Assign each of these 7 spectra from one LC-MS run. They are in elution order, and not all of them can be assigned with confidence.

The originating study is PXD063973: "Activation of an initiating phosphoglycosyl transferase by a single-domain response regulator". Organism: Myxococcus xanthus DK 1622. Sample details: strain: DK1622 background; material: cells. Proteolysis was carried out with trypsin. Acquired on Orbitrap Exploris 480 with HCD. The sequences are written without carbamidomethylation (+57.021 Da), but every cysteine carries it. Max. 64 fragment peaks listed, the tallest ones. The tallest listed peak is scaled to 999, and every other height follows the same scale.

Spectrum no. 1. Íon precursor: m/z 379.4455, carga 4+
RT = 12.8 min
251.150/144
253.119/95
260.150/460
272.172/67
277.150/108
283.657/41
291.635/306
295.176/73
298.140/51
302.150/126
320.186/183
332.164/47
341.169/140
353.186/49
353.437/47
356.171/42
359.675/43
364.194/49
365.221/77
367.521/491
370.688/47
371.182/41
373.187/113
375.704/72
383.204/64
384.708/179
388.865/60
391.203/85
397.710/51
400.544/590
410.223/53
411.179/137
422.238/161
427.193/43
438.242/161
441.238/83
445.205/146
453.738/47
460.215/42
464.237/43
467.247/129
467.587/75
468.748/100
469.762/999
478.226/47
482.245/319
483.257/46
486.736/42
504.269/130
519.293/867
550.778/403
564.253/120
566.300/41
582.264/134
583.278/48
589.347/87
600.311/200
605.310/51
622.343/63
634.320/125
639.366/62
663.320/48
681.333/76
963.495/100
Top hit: DSIVHGSGKDPGFAK
Confidence: 99%
Alternatives: none
Modifications: none
Precursor mass error: +0.3 ppm
Bonds covered: 11 of 14
Residues the ladder does not order: G8-K9, F13-K15
Labelled peaks: {"y3": 365.221, "y4": 422.238, "y5": 519.293, "y5^2+": 260.150, "y6": 634.320, "y8^2+": 410.223, "y9^2+": 453.738, "y10": 963.495, "y10^2+": 482.245, "y11^2+": 550.778, "y11^3+": 367.521, "y12^2+": 600.311, "y12^3+": 400.544, "y13^3+": 438.242, "y14^3+": 467.247, "b3-H2O": 298.140, "PGF internal": 302.150, "PGFA internal": 373.187}

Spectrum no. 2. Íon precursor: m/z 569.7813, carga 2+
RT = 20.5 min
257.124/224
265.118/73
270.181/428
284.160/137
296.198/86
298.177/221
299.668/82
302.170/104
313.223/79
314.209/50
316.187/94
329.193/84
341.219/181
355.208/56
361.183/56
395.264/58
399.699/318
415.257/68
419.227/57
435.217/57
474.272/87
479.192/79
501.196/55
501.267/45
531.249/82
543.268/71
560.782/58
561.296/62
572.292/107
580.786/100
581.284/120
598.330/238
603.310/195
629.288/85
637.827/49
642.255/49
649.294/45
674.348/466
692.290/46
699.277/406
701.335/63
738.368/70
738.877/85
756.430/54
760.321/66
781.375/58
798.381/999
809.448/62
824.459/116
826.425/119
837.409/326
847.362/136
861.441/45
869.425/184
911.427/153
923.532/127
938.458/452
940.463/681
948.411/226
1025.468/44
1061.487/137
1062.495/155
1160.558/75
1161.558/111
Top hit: LNIVGYCDGK
Confidence: 90%
Alternatives: none
Modifications: only the fixed ones
Precursor mass error: -0.7 ppm
Bonds covered: 6 of 9
Residues the ladder does not order: C7-K10
Labelled peaks: {"y4": 479.192, "y5": 642.255, "y6": 699.277, "y8": 911.427, "y9": 1025.468, "b3": 341.219, "a3": 313.223}

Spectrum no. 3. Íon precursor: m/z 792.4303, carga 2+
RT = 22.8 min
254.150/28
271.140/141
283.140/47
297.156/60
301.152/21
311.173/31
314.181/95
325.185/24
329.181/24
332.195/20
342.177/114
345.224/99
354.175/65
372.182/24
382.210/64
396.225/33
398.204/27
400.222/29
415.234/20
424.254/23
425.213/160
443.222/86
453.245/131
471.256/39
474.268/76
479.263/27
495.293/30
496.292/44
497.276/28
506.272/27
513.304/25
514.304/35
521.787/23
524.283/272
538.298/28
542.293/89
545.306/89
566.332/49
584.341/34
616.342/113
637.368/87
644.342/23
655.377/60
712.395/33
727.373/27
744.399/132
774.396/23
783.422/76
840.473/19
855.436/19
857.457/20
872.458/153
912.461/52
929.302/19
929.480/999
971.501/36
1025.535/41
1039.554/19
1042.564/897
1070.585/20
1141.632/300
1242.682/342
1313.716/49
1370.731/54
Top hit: AAAGATVLGQQAAELGR
Confidence: 99%
Alternatives: none
Modifications: none
Precursor mass error: +2.1 ppm
Bonds covered: 12 of 16
Residues the ladder does not order: L15-R17
Labelled peaks: {"y3": 345.224, "y4": 474.268, "y5": 545.306, "y6": 616.342, "y7": 744.399, "y8": 872.458, "y9": 929.480, "y10": 1042.564, "y10^2+": 521.787, "y11": 1141.632, "y12": 1242.682, "y13": 1313.716, "y14": 1370.731, "b4": 271.140, "b5": 342.177, "b6": 443.222, "b7": 542.293, "b8": 655.377, "b9": 712.395, "b12": 1039.554, "y7-NH3": 727.373, "y8-NH3": 855.436, "y9-NH3": 912.461, "y10-NH3": 1025.535, "b6-H2O": 425.213, "b7-H2O": 524.283, "b8-H2O": 637.368, "a5": 314.181, "p-H2O^2+": 783.422, "AGAT internal": 301.152, "GATV internal": 329.181}

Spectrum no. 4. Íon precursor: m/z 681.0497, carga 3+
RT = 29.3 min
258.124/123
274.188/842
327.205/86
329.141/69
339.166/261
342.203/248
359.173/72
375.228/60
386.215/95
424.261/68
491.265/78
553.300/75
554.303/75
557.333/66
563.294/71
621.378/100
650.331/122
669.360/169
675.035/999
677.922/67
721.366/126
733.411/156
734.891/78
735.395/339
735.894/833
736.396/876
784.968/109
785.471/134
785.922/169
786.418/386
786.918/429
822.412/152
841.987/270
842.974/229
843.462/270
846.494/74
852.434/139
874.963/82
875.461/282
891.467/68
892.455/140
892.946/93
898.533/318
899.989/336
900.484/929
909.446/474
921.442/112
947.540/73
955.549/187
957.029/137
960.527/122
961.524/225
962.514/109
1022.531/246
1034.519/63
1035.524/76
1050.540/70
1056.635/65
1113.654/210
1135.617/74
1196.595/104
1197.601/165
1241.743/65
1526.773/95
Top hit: MNLNDVIKGPLITEKLDK
Confidence: 99%
Alternatives: none
Modifications: none
Precursor mass error: -0.8 ppm
Bonds covered: 11 of 17
Residues the ladder does not order: D5-V6, P10-L11, T13-K15, L16-K18
Labelled peaks: {"y3": 375.228, "y6": 733.411, "y7": 846.494, "y9": 1056.635, "y10": 1113.654, "y10^2+": 557.333, "y11": 1241.743, "y11^2+": 621.378, "y12^2+": 677.922, "y14^2+": 784.968, "y15^2+": 841.987, "y16^2+": 898.533, "y17^2+": 955.549, "b3": 359.173, "y14^2+ iso1": 785.471}

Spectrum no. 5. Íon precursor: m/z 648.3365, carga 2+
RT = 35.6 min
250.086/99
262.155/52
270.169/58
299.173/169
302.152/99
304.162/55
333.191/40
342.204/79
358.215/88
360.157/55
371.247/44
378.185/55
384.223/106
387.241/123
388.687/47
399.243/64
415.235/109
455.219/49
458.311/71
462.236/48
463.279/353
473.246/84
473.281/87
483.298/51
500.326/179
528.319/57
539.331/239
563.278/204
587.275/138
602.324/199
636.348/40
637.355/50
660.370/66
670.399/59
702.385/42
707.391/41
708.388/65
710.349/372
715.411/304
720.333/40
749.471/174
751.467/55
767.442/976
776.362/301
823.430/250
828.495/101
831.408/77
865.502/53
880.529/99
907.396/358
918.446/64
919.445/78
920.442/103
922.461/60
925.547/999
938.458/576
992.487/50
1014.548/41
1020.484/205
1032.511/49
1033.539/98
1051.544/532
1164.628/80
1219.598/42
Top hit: MLIDLFTEASR
Confidence: 99%
Alternatives: none
Modifications: none
Precursor mass error: -0.5 ppm
Bonds covered: 9 of 10
Residues the ladder does not order: S10-R11
Labelled peaks: {"y2": 262.155, "y3": 333.191, "y4": 462.236, "y5": 563.278, "y6": 710.349, "y7": 823.430, "y8": 938.458, "y9": 1051.544, "y10": 1164.628, "b3": 358.215, "b4": 473.246, "y8-H2O": 920.442, "y9-H2O": 1033.539, "LID internal": 342.204}
Looks chimeric with: KVSSMQDMIPLLEQVAR (3+, m/z 649.01): y4 473.281, y5 602.324, y6 715.411, b7 776.362, y7 828.495, y8 925.547, b9 1020.484

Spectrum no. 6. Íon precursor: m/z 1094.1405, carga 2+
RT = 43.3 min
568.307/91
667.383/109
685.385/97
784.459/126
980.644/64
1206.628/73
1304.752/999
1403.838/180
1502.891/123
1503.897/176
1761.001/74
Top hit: AGVSLASVVVPPAELPDLLIAR
Confidence: 60%
Alternatives: none
Labelled peaks: {"y12": 1304.752, "y13": 1403.838, "y14": 1502.891, "b8": 685.385, "b9": 784.459, "b7-H2O": 568.307, "b8-H2O": 667.383, "y14 iso1": 1503.897}

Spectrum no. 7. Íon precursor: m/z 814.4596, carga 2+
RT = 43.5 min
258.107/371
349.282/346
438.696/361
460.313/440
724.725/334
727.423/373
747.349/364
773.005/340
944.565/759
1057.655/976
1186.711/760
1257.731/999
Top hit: LGEAAELEELLTLVK
Confidence: 90%
Alternatives: none
Modifications: none
Precursor mass error: -2.1 ppm
Bonds covered: 4 of 14
Residues the ladder does not order: L1-A4, A5-E6, E8-L11, T12-K15
Labelled peaks: {"y4": 460.313, "y8": 944.565, "y9": 1057.655, "y11": 1257.731, "GEA internal": 258.107}